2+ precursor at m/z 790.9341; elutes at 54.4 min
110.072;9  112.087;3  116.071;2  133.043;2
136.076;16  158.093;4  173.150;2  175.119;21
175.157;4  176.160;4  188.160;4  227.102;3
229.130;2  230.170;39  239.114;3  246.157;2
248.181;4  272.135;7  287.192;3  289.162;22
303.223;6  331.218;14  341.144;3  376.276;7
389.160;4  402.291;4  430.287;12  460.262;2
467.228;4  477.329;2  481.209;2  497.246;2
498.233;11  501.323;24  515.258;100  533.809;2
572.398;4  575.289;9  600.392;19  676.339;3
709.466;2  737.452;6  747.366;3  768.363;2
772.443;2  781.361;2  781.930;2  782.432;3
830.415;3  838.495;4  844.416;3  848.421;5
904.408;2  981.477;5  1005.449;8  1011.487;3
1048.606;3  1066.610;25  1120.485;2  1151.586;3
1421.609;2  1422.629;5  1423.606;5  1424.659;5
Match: (+229.16)-TVAVHTLDPENR
Match confidence: 99%
Close rivals: -
PTMs: a TMT 6/10/11-plex tag on the N-terminus; Theoretical neutral mass: 1579.8521 Da; Error: +1.0 ppm; Share of listed intensity explained: 74%; Bond coverage: 9 of 11; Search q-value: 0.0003; Species: Felis catus; Order taken from the database: L7-D8, P9-E10
Peak identities:
110.072 → imm H
112.087 → imm R-NH3
158.093 → y1-NH3
175.119 → y1
227.102 → internal PE
230.170 → cleaved tag
239.114 → internal HT
272.135 → y2-NH3
289.162 → y2
303.223 → a1
331.218 → b1
341.144 → internal PEN
402.291 → a2
430.287 → b2
467.228 → internal HTLD
497.246 → y4-H2O
498.233 → y4-NH3
501.323 → b3
515.258 → y4
533.809 → b8^2
572.398 → a4
600.392 → b4
737.452 → b5
781.930 → parent-H2O^2
782.432 → parent-H2O^2 13C
838.495 → b6
844.416 → y7
981.477 → y8
1048.606 → b8-H2O
1066.610 → b8
1151.586 → y10
Likely also present: (+229.16)-TEDTATYYC(+57.02)AR/2 at m/z 790.37, with y2 246.157, b2 460.262, b3 575.289, b4 676.339, b6 848.421, y8 1005.449, b7 1011.487

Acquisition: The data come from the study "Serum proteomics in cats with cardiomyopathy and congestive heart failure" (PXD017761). Organism: Felis catus. Experimental condition: material: serum. Digest: trypsin. Instrument for these spectra: Q Exactive.